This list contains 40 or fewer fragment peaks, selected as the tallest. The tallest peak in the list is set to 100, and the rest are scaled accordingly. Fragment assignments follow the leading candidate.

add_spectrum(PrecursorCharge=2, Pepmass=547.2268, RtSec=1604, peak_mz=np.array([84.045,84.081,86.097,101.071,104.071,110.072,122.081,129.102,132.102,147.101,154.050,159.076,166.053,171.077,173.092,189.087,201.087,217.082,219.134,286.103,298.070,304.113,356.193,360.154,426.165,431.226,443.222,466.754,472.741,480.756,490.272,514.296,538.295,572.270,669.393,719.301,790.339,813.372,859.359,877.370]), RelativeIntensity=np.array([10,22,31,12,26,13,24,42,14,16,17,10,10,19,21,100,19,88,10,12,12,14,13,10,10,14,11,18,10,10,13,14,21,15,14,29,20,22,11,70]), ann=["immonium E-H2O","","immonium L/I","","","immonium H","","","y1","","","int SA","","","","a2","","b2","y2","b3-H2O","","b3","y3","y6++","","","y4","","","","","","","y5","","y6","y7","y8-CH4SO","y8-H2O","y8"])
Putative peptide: SESAM[Oxidation]ESHSL
Assignment confidence: secure
Modified residues: oxidation on M5
Elemental formula: C42H68N12O20S
Monoisotopic mass: 1092.4394 Da
Precursor mass error: -0.3 ppm
Precursor neutral mass: 1092.439 Da

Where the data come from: Sampled organism(s): Homo sapiens. The sample: strain: HMy2.C1R transfected with HLA-B*40:02; material: B lymphoblastoid cells; extract: HLA class I-bound peptides (W6/32 immunoaffinity, acid elution). A protease was not used on the sample before the peptides were measured. MS2 spectra: HCD, acquired on Q Exactive.